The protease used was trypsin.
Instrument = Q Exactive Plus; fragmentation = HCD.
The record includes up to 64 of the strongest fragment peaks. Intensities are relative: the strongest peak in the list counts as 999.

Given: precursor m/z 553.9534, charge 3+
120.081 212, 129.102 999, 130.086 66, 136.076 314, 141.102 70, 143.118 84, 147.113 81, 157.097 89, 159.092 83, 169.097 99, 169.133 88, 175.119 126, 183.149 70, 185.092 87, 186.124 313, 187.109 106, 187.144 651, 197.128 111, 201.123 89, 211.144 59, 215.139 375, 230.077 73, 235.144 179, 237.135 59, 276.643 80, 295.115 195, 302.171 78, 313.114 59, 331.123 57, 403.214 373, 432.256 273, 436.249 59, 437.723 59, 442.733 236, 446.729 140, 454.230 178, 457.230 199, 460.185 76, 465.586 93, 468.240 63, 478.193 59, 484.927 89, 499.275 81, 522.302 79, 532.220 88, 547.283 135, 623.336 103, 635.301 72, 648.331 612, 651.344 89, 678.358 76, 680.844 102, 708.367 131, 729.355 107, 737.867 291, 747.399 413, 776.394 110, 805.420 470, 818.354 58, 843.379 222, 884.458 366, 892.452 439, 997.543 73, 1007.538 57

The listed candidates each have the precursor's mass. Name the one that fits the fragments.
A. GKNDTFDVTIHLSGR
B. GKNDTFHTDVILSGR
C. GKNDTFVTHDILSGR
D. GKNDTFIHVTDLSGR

It's D: GKNDTFIHVTDLSGR. b and y ions matched: 8 for A, 8 for B, 8 for C and 15 for D.

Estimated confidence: 99%
Peak annotations:
175.119,y1+
432.256,y4+
547.283,y5+
648.331,y6+
747.399,y7+
884.458,y8+
442.733,y8++
997.543,y9+
499.275,y9++
623.336,y11++
680.844,y12++
454.230,y12+++
737.867,y13++
186.124,b2+
776.394,b7+
457.230,b8++
729.355,y13-NH3++
169.097,b2-NH3+
313.114,internal NDT-H2O
331.123,internal NDT
478.193,internal NDTF
120.081,imm(F)